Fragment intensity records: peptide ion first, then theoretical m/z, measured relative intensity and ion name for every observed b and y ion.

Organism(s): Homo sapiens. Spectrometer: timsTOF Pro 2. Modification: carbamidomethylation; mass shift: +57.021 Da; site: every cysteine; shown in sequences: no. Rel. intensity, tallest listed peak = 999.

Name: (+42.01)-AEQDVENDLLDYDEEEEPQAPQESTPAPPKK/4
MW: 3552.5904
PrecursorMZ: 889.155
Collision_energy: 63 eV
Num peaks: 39
243.098 96 b2
275.208 115 y2
371.156 91 b3
372.261 233 y3
469.313 999 y4
486.183 224 b4
540.350 110 y5
585.251 202 b5
590.322 61 y11++
625.841 218 y12++
637.403 329 y6
689.870 100 y13++
714.294 46 b6
738.396 417 y14++
738.451 106 y7
802.918 66 y15++
825.483 78 y8
828.337 12 b7
867.439 92 y16++
931.960 75 y17++
943.364 169 b8
954.525 54 y9
996.481 105 y18++
1053.995 96 y19++
1056.448 67 b9
1082.584 25 y10
1135.527 70 y20++
1169.532 50 b10
1179.637 57 y11
1193.040 174 y21++
1249.582 70 y22++
1250.674 152 y12
1284.559 42 b11
1363.638 111 y24++
1378.733 56 y13
1475.785 110 y14
1534.715 66 y27++
1604.828 107 y15
1949.777 37 b16

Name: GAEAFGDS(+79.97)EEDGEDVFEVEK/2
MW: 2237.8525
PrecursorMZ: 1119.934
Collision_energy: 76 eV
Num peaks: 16
276.155 525 y2
329.146 649 b4
375.224 731 y3
476.214 999 b5
504.266 546 y4
533.235 741 b6
648.262 556 b7
651.335 979 y5
750.403 618 y6
865.430 494 y7
1051.494 340 y9
1073.346 711 b10
1295.564 124 y11
1706.632 278 y14
1763.653 639 y15
1910.722 216 y16

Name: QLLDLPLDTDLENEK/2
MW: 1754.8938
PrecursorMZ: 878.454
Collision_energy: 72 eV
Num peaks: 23
242.150 213 b2
276.155 128 y2
355.234 101 b3
390.198 189 y3
470.261 402 b4
519.241 170 y4
583.345 189 b5
632.325 158 y5
680.398 29 b6
747.352 73 y6
848.400 170 y7
908.509 58 b8
963.427 312 y8
1009.556 10 b9
1076.511 52 y9
1124.583 46 b10
1173.563 999 y10
1237.667 25 b11
1286.647 130 y11
1401.674 119 y12
1480.753 10 b13
1514.758 112 y13
1627.843 48 y14

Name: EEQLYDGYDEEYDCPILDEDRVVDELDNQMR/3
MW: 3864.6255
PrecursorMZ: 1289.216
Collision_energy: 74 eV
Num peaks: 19
387.151 840 b3
500.235 743 b4
548.261 317 y4
663.288 999 y5
663.298 244 b5
776.372 901 y6
809.878 487 y13++
905.415 292 y7
923.934 646 y15++
1109.017 670 y18++
1218.578 512 y10
1324.535 914 b21++
1377.105 573 y22++
1434.619 658 y23++
1516.150 804 y24++
1544.661 646 y25++
1602.180 292 b26++
1683.706 597 y27++
1809.643 219 b14

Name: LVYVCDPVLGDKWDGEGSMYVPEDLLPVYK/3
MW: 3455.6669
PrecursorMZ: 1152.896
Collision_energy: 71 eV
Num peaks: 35
213.160 388 b2
310.176 513 y2
310.194 145 y5++
376.223 361 b3
409.245 164 y3
475.292 394 b4
506.297 802 y4
537.297 999 y9++
586.832 309 y10++
619.381 270 y5
635.322 309 b5
732.465 414 y6
750.349 204 b6
847.402 138 b7
847.492 302 y7
923.938 283 b16++
946.470 158 b8
956.456 545 y17++
976.535 348 y8
1059.554 296 b9
1073.588 559 y9
1116.576 388 b10
1171.057 664 y20++
1172.656 736 y10
1192.551 421 b21++
1231.603 118 b11
1256.109 453 y22++
1335.719 453 y11
1354.170 230 y24++
1411.683 342 y25++
1466.760 204 y12
1491.699 408 y26++
1610.813 59 y14
1622.765 309 y28++
1846.868 79 b16